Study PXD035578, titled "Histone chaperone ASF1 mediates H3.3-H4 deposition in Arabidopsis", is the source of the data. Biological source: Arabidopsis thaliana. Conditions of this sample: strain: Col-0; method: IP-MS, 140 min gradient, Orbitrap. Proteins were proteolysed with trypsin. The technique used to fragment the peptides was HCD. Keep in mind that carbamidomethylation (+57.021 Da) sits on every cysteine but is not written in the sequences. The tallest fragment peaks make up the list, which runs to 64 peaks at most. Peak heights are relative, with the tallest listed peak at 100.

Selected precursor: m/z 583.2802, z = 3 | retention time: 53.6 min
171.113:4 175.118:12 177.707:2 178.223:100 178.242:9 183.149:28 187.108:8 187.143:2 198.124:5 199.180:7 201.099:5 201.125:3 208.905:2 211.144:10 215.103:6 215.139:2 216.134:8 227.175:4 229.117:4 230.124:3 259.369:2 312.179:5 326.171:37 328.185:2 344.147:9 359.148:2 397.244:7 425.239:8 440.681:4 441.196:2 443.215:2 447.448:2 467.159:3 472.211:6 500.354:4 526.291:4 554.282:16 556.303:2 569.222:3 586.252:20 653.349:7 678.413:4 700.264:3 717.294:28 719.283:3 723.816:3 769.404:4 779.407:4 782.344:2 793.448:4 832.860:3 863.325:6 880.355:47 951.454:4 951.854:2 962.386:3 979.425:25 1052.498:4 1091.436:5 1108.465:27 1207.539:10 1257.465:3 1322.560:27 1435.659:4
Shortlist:
- SKPIDVEVYMNCHR (99%)
Modifications: only the fixed ones | Chemical formula: C74H118N22O23S2 | Calculated mass: 1746.8182 Da | Explained intensity: 66% | Backbone bonds with an ion: 12 of 13 | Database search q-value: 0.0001 | Measured neutral mass: 1746.819 Da | Residues whose order the peaks leave open: S1-K2
Marked peaks: [(880.355, "y6"), (326.171, "internal PID"), (183.149, "internal PI-CO"), (717.294, "y5"), (1322.560, "y10"), (1108.465, "y8"), (979.425, "y7"), (586.252, "y4"), (554.282, "internal PIDVE"), (175.118, "y1"), (1207.539, "y9"), (211.144, "internal PI"), (344.147, "internal DVE"), (425.239, "internal PIDV"), (216.134, "b2"), (187.108, "internal DV-CO"), (653.349, "internal PIDVEV"), (472.211, "y3"), (215.103, "internal DV"), (863.325, "y6-NH3"), (312.179, "y2"), (198.124, "b2-H2O"), (1091.436, "y8-NH3"), (440.681, "y6^2"), (769.404, "b7"), (229.117, "internal ID"), (1435.659, "y11"), (700.264, "y5-NH3"), (201.125, "internal ID-CO"), (569.222, "y4-NH3"), (962.386, "y7-NH3"), (443.215, "internal DVEV"), (328.185, "internal IDV"), (359.148, "y5^2")]